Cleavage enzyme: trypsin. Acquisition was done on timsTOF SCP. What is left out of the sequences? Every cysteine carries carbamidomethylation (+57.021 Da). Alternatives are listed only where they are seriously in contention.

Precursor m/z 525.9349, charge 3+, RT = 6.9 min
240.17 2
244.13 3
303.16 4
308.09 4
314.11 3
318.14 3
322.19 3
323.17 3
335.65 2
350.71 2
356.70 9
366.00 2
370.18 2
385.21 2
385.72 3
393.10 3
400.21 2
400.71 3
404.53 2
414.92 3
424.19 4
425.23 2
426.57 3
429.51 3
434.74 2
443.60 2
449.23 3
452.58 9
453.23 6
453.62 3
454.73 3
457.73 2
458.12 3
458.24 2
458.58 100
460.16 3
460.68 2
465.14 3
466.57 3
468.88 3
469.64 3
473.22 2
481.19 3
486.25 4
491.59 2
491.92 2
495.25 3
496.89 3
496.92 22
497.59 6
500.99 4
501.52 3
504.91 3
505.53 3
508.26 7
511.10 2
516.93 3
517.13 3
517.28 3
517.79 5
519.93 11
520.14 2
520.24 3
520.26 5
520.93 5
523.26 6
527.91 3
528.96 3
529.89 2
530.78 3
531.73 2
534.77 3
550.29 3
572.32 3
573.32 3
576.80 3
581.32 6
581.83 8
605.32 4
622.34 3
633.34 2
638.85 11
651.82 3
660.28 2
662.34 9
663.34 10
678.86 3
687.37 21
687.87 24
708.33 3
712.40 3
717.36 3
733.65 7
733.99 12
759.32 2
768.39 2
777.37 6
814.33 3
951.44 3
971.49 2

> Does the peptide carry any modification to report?
The answer is no.

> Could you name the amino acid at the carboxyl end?
That is arginine (R).

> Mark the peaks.
303.16 (y4++) | 322.19 (y2) | 400.21 (b7++) | 449.23 (b8-NH3++) | 453.23 (y7++) | 457.73 (b8++) | 458.58 (y11+++) | 486.25 (b9++) | 496.92 (y12+++) | 508.26 (y3) | 517.28 (y8++) | 519.93 (p-H2O+++) | 520.26 (p-NH3+++) | 534.77 (b10++) | 572.32 (y9-H2O++) | 581.32 (y9++) | 605.32 (y4) | 638.85 (y10++) | 662.34 (y5) | 678.86 (y11-NH3++) | 687.37 (y11++) | 687.87 (y11++ isotope) | 712.40 (int PDKKKD) | 777.37 (y6) | 971.49 (b9)

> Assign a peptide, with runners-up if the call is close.
SDPDKKKDGPWFR
Est. probability: 99%